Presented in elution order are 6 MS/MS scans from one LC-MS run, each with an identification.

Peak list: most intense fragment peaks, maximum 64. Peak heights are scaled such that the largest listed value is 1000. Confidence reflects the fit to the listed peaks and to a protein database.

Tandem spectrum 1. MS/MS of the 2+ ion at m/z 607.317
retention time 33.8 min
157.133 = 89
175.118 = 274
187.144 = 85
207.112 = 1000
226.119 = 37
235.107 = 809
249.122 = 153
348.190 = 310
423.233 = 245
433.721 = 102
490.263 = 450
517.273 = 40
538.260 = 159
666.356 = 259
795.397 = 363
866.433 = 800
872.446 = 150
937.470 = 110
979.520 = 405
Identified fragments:
- y1 +R, 175.118
- y3 +FT, 423.233
- y4 +D, 538.260
- y5 +K, 666.356
- y6 +E, 795.397
- y7 +A, 866.433
- y7++, 433.721
- y8 +L, 979.520
- y8++, 490.263
- b2 +SF, 235.107
- b3 +L, 348.190
- a2, 207.112
- int(FT), 249.122
Putative peptide: SFLAEKDFTR
Confidence: secure, 99%
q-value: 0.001
Residues whose order the peaks leave open: S1-F2, F8-T9

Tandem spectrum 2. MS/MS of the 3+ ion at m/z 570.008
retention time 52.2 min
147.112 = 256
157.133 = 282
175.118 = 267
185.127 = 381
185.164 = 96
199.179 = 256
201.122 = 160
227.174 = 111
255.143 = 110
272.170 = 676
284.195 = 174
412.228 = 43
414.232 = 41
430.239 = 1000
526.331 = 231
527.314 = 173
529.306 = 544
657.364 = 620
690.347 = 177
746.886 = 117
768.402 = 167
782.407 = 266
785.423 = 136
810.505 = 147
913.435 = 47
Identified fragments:
- y1 +R, 175.118
- y2 +P, 272.170
- y4 +GT, 430.239
- y5 +V, 529.306
- y6 +Q, 657.364
- y7 +Q, 785.423
- b2 +IA, 185.127
- b3 +V, 284.195
- b8, 810.505
- b10++ +LQ, 526.331
- y2-NH3, 255.143
- y4-H2O, 412.228
- y7-NH3, 768.402
- a2, 157.133
- int(IL-CO), 199.179
- int(IL), 227.174
- int(LKDG), 414.232
Putative peptide: IAVLKDGILQQVGTPR
Confidence: secure, 99%
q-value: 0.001
Residues whose order the peaks leave open: I1-A2, L4-I8, G13-T14

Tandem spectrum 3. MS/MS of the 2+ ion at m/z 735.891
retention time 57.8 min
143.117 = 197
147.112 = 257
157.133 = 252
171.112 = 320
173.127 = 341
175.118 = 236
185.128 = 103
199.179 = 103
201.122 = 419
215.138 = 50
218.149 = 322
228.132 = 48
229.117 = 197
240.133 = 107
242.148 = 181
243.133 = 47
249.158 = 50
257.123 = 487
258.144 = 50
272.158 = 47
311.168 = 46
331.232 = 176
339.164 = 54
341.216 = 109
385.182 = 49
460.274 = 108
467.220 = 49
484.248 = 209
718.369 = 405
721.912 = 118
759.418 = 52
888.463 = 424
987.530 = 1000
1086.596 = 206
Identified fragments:
- y1 +K, 147.112
- y2 +A, 218.149
- y3 +I, 331.232
- y4 +E, 460.274
- y7 +EAV, 759.418
- y8 +E, 888.463
- y9 +V, 987.530
- y10 +V, 1086.596
- b3 +GAQ, 257.123
- b4 +Q, 385.182
- b5 +V, 484.248
- y2-NH3, 201.122
- b5-NH3, 467.220
- int(AV-CO), 143.117
- int(IA-CO), 157.133
- int(AV), 171.112
- int(IA), 185.128
- int(EI-CO), 215.138
- int(QV), 228.132
- int(VE), 229.117
- int(EI), 243.133
Putative peptide: GAQQVVEEAVEIAK
Confidence: secure, 99%
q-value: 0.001
Residues whose order the peaks leave open: G1-Q3, E8-V10

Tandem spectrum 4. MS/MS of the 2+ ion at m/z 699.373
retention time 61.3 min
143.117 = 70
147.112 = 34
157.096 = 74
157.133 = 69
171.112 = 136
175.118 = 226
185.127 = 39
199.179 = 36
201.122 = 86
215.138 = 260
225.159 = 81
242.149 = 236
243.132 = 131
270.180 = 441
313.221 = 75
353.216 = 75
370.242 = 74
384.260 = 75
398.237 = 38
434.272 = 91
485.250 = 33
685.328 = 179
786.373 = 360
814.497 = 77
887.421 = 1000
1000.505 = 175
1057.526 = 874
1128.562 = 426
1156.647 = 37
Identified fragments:
- y1 +R, 175.118
- y3 +YF, 485.250
- y5 +AE, 685.328
- y6 +T, 786.373
- y7 +T, 887.421
- y8 +L, 1000.505
- y9 +G, 1057.526
- y10 +A, 1128.562
- b2 +VG, 157.096
- b3 +L, 270.180
- b5 +AG, 398.237
- a5, 370.242
- int(GL-CO), 143.117
- int(LA-CO), 157.133
- int(GL), 171.112
- int(LA), 185.127
- int(LT), 215.138
- int(GLA), 242.149
Putative peptide: VGLAGLTTAEYFR
Confidence: secure, 99%
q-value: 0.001
Residues whose order the peaks leave open: V1-G2, A9-E10, Y11-F12

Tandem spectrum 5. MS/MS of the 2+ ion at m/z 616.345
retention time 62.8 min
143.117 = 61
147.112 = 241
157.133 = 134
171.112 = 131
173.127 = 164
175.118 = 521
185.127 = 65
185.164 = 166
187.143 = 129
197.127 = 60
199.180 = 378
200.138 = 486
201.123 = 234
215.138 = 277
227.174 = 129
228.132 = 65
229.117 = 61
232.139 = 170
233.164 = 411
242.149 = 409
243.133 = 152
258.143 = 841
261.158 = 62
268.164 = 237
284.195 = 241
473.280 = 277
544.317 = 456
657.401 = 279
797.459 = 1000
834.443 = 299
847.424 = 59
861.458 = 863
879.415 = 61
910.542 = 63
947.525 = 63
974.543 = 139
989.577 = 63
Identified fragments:
- y1 +R, 175.118
- y2 +G, 232.139
- y5 +AAV, 473.280
- y6 +A, 544.317
- y7 +L, 657.401
- y9 +GM(ox), 861.458
- y10 +I, 974.543
- b3 +SGI, 258.143
- y9-CH4SO, 797.459
- y10-CH4SO, 910.542
- int(AVG), 228.132
- int(AAV), 242.149
- int(GII), 284.195
Putative peptide: SGIIGM(ox)LAAAVGR
Confidence: secure, 99%
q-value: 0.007
Residues whose order the peaks leave open: S1-I3, G5-M6, A9-V11

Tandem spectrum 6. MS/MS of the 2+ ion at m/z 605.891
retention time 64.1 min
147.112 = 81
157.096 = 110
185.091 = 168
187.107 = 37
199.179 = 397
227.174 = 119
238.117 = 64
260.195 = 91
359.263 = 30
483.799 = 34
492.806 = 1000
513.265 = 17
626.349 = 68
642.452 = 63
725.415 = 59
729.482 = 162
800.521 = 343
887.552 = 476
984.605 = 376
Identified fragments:
- y1 +K, 147.112
- y2 +L, 260.195
- y3 +V, 359.263
- y6 +GLL, 642.452
- y7 +S, 729.482
- y8 +A, 800.521
- y9 +S, 887.552
- y10 +P, 984.605
- y10++, 492.806
- b2 +LL, 227.174
- b7, 626.349
- y10-H2O++, 483.799
- a2, 199.179
- int(PS-CO), 157.096
- int(PS), 185.091
- int(PSASGL), 513.265
Putative peptide: LLPSASGLLVLK
Confidence: secure, 99%
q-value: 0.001
Residues whose order the peaks leave open: none

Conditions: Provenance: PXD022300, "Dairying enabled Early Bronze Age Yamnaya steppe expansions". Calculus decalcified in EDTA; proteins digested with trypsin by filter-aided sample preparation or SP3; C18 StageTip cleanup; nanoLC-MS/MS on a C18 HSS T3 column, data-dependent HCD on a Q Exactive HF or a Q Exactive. The sample: organism: Homo sapiens; material: dental calculus (ancient). Cleavage enzyme: trypsin. MS used: Q Exactive HF.